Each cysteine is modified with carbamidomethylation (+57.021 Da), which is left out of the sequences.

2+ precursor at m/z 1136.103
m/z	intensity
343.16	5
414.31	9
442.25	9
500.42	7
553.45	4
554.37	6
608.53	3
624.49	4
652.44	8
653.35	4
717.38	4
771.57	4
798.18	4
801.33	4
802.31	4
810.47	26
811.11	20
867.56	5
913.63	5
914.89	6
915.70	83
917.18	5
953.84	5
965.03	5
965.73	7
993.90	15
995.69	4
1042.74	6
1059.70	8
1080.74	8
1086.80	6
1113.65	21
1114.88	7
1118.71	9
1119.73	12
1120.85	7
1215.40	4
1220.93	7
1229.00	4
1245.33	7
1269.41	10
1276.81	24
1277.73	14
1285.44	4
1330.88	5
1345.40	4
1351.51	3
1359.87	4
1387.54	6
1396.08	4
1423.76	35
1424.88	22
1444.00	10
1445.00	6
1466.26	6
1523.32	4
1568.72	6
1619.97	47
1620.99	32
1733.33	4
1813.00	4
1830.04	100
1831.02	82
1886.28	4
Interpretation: VWGVPLPVFYAENGEIIMTK[Label:13C(6)15N(2)] (secure, 99%)
Modified residues: a heavy SILAC label on K20
Calculated monoisotopic mass: 2270.1901 Da
Share of listed intensity explained: 72%
Bonds covered: 11 of 19
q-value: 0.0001
Taxon: Staphylococcus aureus
Ion assignments: 1830.04 -> y16; 915.70 -> y16++; 1831.02 -> y16 isotope; 1619.97 -> y14; 1423.76 -> y12; 1620.99 -> y14 isotope; 810.47 -> y14++; 1276.81 -> y11; 1424.88 -> y12 isotope; 1113.65 -> y10; 993.90 -> y18++; 1277.73 -> y11 isotope; 414.31 -> a4; 442.25 -> b4; 652.44 -> b6; 500.42 -> y4; 1086.80 -> y19++; 1042.74 -> y9; 965.03 -> y17++; 913.63 -> y8; 343.16 -> b3; 1330.88 -> a12; 995.69 -> b9; 653.35 -> b6 isotope; 624.49 -> a6; 1813.00 -> y16-NH3

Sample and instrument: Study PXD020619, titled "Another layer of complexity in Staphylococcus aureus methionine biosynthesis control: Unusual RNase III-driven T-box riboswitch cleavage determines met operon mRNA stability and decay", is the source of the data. The sample was obtained from Staphylococcus aureus subsp. aureus str. Newman. Sample conditions: strain: Newman; material: cells; medium: chemically defined medium without methionine; treatment: methionine addition after methionine deprivation; dose: 10 mM methionine. The digesting enzyme was trypsin. Expect fragment mass errors of up to 0.5 m/z.